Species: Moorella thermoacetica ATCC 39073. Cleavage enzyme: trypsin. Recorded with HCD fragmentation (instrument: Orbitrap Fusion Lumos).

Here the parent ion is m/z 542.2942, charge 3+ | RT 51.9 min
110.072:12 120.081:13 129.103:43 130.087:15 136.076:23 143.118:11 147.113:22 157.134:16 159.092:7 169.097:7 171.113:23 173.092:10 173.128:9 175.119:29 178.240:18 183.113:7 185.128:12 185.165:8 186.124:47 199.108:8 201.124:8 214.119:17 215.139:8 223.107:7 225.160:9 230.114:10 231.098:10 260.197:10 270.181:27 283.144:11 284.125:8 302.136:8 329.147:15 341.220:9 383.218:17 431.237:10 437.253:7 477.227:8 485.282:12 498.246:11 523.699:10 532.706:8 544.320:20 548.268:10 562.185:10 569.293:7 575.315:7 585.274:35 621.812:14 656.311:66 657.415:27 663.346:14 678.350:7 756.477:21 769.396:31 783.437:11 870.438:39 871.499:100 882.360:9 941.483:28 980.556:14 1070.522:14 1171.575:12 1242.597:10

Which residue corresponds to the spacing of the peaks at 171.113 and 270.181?
It works out to 99.068, which fits valine (V) (residue mass 99.068).

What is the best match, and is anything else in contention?
IGVIATEATIASDAHR, confident

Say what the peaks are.
656.31  y6+
870.44  y8+
585.27  y5+
769.40  y7+
175.12  y1+
941.48  y9+
270.18  b3+
171.11  b2+
383.22  y3+
1070.52  y10+
621.81  y12++
1171.58  y11+
110.07  immonium H
498.25  y4+
143.12  a2+
1242.60  y12+
341.22  GVIA internal
302.14  ATE internal
284.13  ATE-H2O internal
678.35  y13++